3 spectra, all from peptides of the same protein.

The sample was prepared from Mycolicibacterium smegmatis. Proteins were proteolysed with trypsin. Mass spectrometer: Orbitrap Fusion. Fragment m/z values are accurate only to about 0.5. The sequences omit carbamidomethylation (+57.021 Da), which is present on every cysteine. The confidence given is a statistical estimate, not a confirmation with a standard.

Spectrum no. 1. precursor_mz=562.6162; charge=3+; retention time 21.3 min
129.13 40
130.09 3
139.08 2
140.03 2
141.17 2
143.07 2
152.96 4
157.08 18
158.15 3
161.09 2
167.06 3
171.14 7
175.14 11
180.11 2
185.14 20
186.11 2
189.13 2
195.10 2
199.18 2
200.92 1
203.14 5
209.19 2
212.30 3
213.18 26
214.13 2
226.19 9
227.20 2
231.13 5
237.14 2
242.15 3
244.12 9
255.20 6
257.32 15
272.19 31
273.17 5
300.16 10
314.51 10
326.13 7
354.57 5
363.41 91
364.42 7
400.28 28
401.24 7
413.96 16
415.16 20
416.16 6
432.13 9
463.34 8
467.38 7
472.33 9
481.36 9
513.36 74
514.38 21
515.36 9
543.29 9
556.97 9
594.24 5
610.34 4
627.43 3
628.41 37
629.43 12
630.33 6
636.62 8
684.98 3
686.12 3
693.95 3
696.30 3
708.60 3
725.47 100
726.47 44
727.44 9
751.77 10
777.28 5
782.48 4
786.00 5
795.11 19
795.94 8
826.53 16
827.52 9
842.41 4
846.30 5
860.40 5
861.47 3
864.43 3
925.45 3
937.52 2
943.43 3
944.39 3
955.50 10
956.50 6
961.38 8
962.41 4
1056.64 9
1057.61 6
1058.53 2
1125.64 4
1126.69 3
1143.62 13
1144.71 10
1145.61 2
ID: PSDDKSTETPDIKPR (prob. 99%)
Ion assignments: 157.08 a2, 167.06 b2-H2O, 175.14 y1, 185.14 b2, 255.20 y2-NH3, 257.32 y4++, 272.19 y2 or a3, 300.16 b3, 363.41 y6++, 400.28 y3, 401.24 y3 iso1, 413.96 y7++, 415.16 b4, 416.16 b4 iso1, 472.33 b9-H2O++ or b13+++, 481.36 b9++, 513.36 y4, 514.38 y4 iso1, 543.29 b5, 556.97 precursor-H2O+++, 610.34 y5-H2O, 628.41 y5, 629.43 y5 iso1, 636.62 y11++, 693.95 y12++, 725.47 y6, 726.47 y6 iso1, 751.77 y13++, 795.11 y14++, 826.53 y7, 827.52 y7 iso1, 842.41 b8-H2O, 860.40 b8, 861.47 b8 iso1, 943.43 b9-H2O, 955.50 y8, 956.50 y8 iso1, 961.38 b9, 962.41 b9 iso1, 1056.64 y9, 1057.61 y9 iso1, 1125.64 y10-H2O, 1126.69 y10-H2O iso1, 1143.62 y10, 1144.71 y10 iso1

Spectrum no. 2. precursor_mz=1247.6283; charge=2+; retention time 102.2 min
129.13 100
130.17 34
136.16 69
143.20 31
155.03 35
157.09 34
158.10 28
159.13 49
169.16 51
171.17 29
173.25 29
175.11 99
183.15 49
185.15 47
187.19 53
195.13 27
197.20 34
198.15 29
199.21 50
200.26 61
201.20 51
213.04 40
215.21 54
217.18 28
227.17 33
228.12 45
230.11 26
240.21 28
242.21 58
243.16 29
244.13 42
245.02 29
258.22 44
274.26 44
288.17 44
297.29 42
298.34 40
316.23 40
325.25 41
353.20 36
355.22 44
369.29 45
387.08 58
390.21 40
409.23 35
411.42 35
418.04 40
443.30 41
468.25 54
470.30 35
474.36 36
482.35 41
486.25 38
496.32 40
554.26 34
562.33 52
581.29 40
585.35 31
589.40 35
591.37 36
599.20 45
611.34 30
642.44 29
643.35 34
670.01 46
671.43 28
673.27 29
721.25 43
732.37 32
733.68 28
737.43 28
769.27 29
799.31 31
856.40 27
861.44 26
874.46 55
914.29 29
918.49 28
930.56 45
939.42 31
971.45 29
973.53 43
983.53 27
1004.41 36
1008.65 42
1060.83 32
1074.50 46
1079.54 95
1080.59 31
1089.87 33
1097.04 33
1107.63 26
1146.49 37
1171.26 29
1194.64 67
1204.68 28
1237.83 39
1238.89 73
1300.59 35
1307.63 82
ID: LTDGTEKEVTIIDAFEAVGACVR (prob. 99%)
Ion assignments: 157.09 y1-H2O, 175.11 y1, 187.19 a2, 215.21 b2, 274.26 y2, 562.33 y5, 643.35 y6-H2O, 732.37 y7, 856.40 b8-H2O, 861.44 y8, 874.46 b8, 973.53 b9, 1074.50 b10, 1079.54 y10, 1080.59 y10 iso1, 1194.64 y11, 1238.89 precursor-H2O++, 1307.63 y12

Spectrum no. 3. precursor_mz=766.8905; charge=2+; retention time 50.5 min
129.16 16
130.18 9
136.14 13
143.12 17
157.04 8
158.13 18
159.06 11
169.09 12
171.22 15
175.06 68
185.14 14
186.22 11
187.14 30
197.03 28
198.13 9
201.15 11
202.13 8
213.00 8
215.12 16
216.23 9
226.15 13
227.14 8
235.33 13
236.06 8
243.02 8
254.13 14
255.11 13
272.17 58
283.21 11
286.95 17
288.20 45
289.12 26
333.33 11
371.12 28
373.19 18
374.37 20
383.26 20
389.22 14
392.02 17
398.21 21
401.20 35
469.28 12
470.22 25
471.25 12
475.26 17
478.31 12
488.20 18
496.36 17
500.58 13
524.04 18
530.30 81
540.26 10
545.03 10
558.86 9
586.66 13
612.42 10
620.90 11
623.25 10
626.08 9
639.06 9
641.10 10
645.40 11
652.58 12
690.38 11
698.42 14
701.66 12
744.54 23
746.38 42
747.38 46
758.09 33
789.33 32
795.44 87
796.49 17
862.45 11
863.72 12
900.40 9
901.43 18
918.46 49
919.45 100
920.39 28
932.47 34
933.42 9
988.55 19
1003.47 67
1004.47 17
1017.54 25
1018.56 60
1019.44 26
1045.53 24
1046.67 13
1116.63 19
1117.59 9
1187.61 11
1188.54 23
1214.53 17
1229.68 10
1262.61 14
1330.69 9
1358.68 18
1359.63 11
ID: GLMSREDVDIIER (prob. 99%)
Ion assignments: 143.12 a2, 157.04 y1-H2O, 171.22 b2, 175.06 y1, 371.12 b4-H2O, 389.22 b4, 530.30 y4, 645.40 y5, 744.54 y6, 758.09 precursor-H2O++, 789.33 b7, 988.55 y8, 1003.47 b9, 1004.47 b9 iso1, 1116.63 b10, 1117.59 b10 iso1, 1229.68 b11, 1358.68 b12, 1359.63 b12 iso1

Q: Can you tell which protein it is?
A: Dihydroxy-acid dehydratase (ilvD, I7FCR6).

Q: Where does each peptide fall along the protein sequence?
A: PSDDKSTETPDIKPR (2-16), LTDGTEKEVTIIDAFEAVGACVR (166-188), GLMSREDVDIIER (189-201).

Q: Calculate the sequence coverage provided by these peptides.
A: 51 of the 571 residues, or 9%.